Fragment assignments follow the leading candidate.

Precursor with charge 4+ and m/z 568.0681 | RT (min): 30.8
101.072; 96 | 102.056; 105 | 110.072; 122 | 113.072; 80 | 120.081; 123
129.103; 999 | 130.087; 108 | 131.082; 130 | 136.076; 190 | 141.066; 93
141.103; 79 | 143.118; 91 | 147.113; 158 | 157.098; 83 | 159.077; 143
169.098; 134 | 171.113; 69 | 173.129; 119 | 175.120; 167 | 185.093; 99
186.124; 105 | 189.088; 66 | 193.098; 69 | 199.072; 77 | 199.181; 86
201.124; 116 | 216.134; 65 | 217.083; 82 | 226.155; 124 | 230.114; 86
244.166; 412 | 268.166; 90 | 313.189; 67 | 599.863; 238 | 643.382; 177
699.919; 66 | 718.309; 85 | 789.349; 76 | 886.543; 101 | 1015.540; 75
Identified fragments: imm(Q) (101.072); y1-H2O (129.103); y1-NH3 (130.087); a2 (131.082); b2-H2O (141.066); y1 (147.113); b2 (159.077); y2-H2O (226.155); y2 (244.166); internal-PAV (268.166); internal-PSK (313.189); y11^2+ (599.863); y12^2+ (643.382); y13^2+ (699.919); y8 (886.543)
Call: GTDTQTPAVLSPSKTQATLKPK, 90%
Modifications: none
Chemical formula: C98H169N27O34
Calculated mass: 2268.2325 Da
Precursor mass error: +4.7 ppm
Share of listed intensity explained: 55%
Protein match: 28S rRNA (cytosine(4447)-C(5))-methyltransferase (NOP2, P46087)
Protein positions: 722-743
Neutral mass: 2268.243 Da
Order taken from the database: G1-T2, D3-V9, P12-K14, T15-K20

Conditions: The sample comes from Homo sapiens. Sample conditions: material: peripheral blood mononuclear cells; treatment: inflammatory stimulation plus dexamethasone; extract: nuclear proteins; method: Q Exactive LC-MS/MS. Enzyme used for proteolysis: trypsin. The fragments were produced by HCD.